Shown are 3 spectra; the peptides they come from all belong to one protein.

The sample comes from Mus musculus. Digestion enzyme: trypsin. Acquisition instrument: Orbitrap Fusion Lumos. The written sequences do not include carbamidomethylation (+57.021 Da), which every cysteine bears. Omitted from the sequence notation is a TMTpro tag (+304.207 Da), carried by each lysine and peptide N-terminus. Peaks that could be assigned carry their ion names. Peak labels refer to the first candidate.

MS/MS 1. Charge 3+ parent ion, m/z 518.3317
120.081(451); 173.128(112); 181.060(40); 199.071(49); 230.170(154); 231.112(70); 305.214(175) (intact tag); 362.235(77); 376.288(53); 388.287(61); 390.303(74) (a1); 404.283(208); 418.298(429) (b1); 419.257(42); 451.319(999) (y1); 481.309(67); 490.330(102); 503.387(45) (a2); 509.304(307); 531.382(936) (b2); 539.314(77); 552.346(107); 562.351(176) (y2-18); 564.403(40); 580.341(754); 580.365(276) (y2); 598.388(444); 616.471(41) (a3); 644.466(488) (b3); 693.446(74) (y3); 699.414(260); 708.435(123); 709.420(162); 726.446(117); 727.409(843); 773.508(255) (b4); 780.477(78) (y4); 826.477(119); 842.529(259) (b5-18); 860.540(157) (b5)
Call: LLIESLEK [0.99]
Likely also present: GFAFVQFK/3 at m/z 517.98, with b2 509.304, b3 580.341, y2 598.388, y3 726.446, b4 727.409, b5 826.477

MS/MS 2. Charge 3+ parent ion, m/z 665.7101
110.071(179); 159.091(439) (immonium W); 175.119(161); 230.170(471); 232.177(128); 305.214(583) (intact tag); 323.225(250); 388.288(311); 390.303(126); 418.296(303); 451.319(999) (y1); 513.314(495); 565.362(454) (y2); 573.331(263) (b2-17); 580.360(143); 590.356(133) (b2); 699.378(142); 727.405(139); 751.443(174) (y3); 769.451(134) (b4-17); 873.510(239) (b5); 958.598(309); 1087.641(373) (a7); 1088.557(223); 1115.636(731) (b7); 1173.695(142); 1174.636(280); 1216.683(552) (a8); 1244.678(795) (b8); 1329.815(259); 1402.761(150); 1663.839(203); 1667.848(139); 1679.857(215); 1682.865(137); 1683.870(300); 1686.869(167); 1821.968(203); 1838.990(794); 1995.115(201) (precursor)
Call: REPVSLEEWNK [0.99]

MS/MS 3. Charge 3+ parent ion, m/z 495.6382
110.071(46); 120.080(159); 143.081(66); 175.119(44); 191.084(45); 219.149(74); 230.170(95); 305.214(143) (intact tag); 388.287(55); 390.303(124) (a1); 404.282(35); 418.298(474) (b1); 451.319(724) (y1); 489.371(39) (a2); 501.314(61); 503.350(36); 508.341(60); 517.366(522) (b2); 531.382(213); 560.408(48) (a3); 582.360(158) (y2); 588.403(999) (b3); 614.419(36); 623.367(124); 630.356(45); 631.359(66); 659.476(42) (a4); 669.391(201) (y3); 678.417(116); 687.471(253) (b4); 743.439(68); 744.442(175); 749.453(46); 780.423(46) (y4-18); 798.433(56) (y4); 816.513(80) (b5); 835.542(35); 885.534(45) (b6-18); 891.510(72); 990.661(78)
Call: LVAVESMK [0.99]

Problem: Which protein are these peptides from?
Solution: TBC1 domain family member 15 (Tbc1d15, Q9CXF4).

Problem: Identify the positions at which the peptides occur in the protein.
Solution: LLIESLEK (172-179), REPVSLEEWNK (297-307), LVAVESMK (315-322).

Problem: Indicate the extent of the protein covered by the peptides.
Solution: 27 of 671 residues, which is 4%.